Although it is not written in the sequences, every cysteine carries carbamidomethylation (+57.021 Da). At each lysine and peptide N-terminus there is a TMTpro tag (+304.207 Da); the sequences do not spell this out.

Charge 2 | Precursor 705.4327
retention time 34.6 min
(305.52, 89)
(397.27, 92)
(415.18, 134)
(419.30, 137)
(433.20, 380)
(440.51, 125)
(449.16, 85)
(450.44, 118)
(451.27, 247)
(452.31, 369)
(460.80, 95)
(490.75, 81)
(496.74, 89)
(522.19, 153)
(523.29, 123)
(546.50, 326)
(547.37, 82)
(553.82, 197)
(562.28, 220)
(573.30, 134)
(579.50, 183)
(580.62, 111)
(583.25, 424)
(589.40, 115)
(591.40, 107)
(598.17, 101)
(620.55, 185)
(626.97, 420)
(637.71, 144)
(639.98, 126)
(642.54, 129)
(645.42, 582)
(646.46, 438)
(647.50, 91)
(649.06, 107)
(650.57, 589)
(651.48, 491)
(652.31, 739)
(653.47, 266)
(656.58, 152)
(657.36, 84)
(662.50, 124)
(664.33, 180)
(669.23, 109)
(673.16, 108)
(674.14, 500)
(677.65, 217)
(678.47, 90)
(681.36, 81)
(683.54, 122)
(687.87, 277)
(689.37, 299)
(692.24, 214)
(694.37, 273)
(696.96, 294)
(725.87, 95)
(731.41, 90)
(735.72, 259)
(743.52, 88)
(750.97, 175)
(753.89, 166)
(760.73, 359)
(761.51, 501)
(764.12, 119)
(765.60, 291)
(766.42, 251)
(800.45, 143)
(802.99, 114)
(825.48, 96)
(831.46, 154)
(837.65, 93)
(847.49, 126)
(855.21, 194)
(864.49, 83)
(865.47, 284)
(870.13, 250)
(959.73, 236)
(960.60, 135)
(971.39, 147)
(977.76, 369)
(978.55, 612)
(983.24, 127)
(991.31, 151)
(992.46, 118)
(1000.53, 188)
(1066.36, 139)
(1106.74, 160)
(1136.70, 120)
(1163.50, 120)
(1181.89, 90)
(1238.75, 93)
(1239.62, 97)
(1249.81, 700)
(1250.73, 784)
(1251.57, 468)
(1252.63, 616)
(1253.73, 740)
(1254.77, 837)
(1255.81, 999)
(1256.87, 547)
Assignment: QLVDAQK
P(correct): 0.99
Chemical formula: C50[13C]14H110N12[15N]4O18; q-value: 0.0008; Organism: Homo sapiens; Order not fixed by the main ion series: none
Interpreted peaks: y3 = 650.57, b3 = 645.42, b1 or y5^2 = 433.20, y6 = 977.76, b4 = 760.73, b2 = 546.50, y4 = 765.60, y1 = 451.27, b6 or y6-18 = 959.73, y2 = 579.50, b4-17 = 743.52, y5 = 864.49, b2 isotope = 547.37

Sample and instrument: Derived from Homo sapiens. Proteolysis was carried out with trypsin. Fragmentation by CID; spectra measured on Orbitrap Eclipse. Fragment tolerance: 0.5 m/z.